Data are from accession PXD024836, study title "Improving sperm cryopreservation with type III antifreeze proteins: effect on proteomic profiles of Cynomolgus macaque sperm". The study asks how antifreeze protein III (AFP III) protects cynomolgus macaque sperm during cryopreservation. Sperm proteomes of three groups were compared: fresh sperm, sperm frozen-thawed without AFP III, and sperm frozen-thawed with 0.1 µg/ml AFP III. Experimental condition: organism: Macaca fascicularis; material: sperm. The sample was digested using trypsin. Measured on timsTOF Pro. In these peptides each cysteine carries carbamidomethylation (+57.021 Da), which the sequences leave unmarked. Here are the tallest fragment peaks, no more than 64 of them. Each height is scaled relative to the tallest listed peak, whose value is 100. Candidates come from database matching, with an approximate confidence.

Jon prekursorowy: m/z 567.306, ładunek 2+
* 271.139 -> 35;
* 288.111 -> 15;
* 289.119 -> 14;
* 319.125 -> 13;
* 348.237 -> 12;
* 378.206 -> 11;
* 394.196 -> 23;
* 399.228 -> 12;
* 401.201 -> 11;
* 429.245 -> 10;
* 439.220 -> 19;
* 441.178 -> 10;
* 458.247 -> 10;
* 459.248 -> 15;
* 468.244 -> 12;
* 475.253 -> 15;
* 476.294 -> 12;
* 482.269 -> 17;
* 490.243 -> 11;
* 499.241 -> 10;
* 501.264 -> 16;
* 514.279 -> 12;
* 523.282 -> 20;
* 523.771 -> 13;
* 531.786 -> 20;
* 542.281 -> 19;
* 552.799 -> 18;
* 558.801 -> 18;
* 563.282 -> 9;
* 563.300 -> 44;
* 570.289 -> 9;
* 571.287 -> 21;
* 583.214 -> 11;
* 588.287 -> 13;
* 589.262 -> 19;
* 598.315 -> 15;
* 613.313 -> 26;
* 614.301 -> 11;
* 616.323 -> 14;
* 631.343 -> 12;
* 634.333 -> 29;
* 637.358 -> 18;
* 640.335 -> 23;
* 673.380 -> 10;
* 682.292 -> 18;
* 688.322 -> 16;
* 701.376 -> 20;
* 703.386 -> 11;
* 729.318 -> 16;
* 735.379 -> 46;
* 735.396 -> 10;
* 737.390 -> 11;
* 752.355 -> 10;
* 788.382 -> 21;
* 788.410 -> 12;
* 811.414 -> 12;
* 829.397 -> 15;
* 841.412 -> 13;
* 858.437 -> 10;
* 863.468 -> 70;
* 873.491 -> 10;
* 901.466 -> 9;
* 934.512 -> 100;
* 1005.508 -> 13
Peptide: AQAKTASELSK
P(correct): 99%
Elemental formula: C47H84N14O18 | Intensity explained: 41% | Backbone bonds with an ion: 7 of 10 | Observed mass: 1132.597 Da | Residues whose order the peaks leave open: S7-E8, L9-K11
Annotated peaks: 934.512 y9, 863.468 y8, 563.300 y5, 271.139 b3, 634.333 y6, 394.196 b8^2, 640.335 b7-H2O, 523.282 y10-NH3^2, 531.786 y10^2, 558.801 prec-NH3^2, 482.269 b5-H2O, 459.248 y4-NH3, 616.323 y6-H2O, 399.228 b4, 401.201 internal ASEL, 735.396 y7, 458.247 y4-H2O